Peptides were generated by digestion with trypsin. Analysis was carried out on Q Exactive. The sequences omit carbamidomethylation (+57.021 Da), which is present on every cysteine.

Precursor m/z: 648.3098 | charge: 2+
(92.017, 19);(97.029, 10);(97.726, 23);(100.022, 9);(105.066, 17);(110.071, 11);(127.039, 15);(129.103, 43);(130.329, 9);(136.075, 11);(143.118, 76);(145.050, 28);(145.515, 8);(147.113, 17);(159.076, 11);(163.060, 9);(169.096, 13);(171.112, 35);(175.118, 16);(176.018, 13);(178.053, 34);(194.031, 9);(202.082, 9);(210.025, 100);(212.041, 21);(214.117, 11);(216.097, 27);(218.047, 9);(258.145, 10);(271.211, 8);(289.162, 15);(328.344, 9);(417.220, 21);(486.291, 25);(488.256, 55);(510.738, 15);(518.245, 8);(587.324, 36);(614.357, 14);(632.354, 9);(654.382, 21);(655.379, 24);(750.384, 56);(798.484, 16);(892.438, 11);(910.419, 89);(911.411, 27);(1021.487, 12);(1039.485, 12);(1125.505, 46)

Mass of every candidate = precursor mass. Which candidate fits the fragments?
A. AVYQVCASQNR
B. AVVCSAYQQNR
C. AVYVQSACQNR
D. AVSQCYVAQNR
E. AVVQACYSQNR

Option: D; peptide: AVSQCYVAQNR.

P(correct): 99%
Ion assignments:
y7	910.42
a2	143.12
y6	750.38
y4	488.26
y9	1125.51
y5	587.32
b2	171.11
internal-SQ	216.10
y3	417.22
y1	175.12
y2	289.16
Y immonium	136.08
b3	258.15